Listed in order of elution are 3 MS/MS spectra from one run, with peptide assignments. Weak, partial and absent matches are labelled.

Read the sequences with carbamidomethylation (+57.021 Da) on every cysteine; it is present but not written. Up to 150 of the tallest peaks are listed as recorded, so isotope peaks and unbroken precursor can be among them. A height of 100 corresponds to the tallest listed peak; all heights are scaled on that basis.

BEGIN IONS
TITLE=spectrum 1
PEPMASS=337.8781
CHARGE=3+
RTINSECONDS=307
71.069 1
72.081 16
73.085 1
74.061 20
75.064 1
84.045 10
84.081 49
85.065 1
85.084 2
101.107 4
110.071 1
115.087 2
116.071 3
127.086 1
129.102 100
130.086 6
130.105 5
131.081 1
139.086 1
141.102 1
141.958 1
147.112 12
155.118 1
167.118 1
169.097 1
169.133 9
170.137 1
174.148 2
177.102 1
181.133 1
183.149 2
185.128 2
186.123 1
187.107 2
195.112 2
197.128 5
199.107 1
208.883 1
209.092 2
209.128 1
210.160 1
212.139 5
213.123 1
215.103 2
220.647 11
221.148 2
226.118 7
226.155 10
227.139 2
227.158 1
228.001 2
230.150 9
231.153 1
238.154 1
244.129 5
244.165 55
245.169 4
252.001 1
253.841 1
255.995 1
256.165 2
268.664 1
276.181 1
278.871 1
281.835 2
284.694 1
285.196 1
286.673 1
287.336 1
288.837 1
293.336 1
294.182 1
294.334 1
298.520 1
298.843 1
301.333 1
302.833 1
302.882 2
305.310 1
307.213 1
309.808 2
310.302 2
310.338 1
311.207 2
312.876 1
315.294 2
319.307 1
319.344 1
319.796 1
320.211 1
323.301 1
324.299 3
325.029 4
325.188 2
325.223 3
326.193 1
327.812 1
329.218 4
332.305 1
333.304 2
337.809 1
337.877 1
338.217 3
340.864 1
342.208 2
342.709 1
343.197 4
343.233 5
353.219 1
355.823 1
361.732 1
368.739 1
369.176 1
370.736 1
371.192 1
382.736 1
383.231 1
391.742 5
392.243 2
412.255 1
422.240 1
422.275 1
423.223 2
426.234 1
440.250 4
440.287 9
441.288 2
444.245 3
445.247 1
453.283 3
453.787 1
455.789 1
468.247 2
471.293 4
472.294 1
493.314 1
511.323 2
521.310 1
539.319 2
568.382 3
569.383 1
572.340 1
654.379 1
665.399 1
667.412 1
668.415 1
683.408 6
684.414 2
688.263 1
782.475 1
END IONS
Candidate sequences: no peptide assigned

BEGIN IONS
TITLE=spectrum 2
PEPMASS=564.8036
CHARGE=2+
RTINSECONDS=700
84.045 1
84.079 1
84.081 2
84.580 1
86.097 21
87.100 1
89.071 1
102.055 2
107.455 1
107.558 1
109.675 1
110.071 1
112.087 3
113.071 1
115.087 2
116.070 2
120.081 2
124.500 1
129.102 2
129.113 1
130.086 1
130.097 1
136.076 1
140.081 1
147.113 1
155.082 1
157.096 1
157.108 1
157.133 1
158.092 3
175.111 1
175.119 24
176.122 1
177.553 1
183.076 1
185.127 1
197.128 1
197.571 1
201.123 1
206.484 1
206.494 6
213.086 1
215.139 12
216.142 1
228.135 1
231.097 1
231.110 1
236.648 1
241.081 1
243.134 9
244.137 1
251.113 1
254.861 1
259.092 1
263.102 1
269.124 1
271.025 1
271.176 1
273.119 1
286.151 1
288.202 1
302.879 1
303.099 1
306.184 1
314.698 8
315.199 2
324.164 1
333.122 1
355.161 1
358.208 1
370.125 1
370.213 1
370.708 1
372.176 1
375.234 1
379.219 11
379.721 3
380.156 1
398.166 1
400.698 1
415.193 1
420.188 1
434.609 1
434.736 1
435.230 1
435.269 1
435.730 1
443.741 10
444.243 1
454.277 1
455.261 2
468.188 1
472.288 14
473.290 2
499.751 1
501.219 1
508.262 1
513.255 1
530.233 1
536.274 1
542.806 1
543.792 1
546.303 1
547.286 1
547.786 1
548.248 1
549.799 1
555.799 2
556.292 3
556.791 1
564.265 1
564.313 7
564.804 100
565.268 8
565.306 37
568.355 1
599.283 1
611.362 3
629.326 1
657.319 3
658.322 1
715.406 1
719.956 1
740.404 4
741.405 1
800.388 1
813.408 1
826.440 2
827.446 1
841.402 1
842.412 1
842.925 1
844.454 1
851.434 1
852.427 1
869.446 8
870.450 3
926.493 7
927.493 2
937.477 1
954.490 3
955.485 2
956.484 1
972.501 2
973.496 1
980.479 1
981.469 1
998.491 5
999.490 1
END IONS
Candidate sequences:
* LEEERPSLR [0.99]
Matched peaks:
175.119	y1+ +R
288.202	y2+ +L
375.234	y3+ +S
472.288	y4+ +P
236.648	y4++
314.698	y5++ +R
379.219	y6++ +E
443.741	y7++ +E
508.262	y8++ +E
243.134	b2+ +LE
372.176	b3+ +E
501.219	b4+ +E
657.319	b5+ +R
841.402	b7+ +PS
954.490	b8+ +L
157.108	y1-H2O+
158.092	y1-NH3+
271.176	y2-NH3+
358.208	y3-NH3+
454.277	y4-H2O+
455.261	y4-NH3+
228.135	y4-NH3++
611.362	y5-NH3+
306.184	y5-NH3++
740.404	y6-NH3+
370.213	y6-H2O++
370.708	y6-NH3++
869.446	y7-NH3+
434.736	y7-H2O++
435.230	y7-NH3++
998.491	y8-NH3+
499.751	y8-NH3++
215.139	a2+
629.326	a5+
813.408	a7+
926.493	a8+
555.799	precursor-H2O++
556.292	precursor-NH3++
564.804	precursor++
201.123	internal-SL
231.097	internal-EE-CO
241.081	internal-EE-H2O
259.092	internal-EE
286.151	internal-ER
415.193	internal-EER
84.045	imm(E-H2O)
86.097	imm(L/I)
102.055	imm(E)
112.087	imm(R-NH3)
129.113	imm(R)
87.100	imm(L/I) M+1
176.122	y1+ M+1
216.142	a2+ M+1
244.137	b2+ M+1
315.199	y5++ M+1
379.721	y6++ M+1
435.730	y7-NH3++ M+1
444.243	y7++ M+1
473.290	y4+ M+1
556.791	precursor-NH3++ M+1
565.306	precursor++ M+1
658.322	b5+ M+1
741.405	y6-NH3+ M+1
842.412	b7+ M+1
870.450	y7-NH3+ M+1
927.493	a8+ M+1
999.490	y8-NH3+ M+1

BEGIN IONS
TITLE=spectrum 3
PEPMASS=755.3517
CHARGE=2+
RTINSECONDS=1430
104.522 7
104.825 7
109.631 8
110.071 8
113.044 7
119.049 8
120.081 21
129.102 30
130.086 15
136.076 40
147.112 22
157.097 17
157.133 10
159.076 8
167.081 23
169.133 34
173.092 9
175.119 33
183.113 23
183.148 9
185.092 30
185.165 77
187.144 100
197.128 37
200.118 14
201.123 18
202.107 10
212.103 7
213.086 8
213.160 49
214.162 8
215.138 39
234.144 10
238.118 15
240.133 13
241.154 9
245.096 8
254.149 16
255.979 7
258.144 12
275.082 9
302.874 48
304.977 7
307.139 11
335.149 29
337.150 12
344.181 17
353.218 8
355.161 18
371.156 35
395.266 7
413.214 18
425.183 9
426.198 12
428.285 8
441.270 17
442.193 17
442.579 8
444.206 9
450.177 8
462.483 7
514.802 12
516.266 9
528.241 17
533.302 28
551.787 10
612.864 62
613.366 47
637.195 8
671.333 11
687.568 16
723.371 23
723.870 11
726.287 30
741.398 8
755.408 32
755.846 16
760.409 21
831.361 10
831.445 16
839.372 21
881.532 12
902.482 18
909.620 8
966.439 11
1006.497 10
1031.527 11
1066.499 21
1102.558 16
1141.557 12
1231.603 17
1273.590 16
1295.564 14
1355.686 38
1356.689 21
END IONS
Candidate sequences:
* [+26.0157]-ASSTANLIFEDCR [0.85]
Matched peaks:
175.119	y1+ +R
335.149	y2+ +C
450.177	y3+ +D
726.287	y5+ +FE
839.372	y6+ +I
1066.499	y8+ +NL
185.092	b2+ +[+26.0157]-AS
444.206	b5+ +STA
671.333	b7+ +NL
167.081	b2-H2O+
355.161	b4-H2O+
426.198	b5-H2O+
157.097	a2+
120.081	imm(F)

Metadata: The sample derives from Mus musculus. Experimental condition: genotype: wild type; treatment: IgG control pull-down. Digest: trypsin. The measurements used Q Exactive as the mass spectrometer and HCD for fragmentation.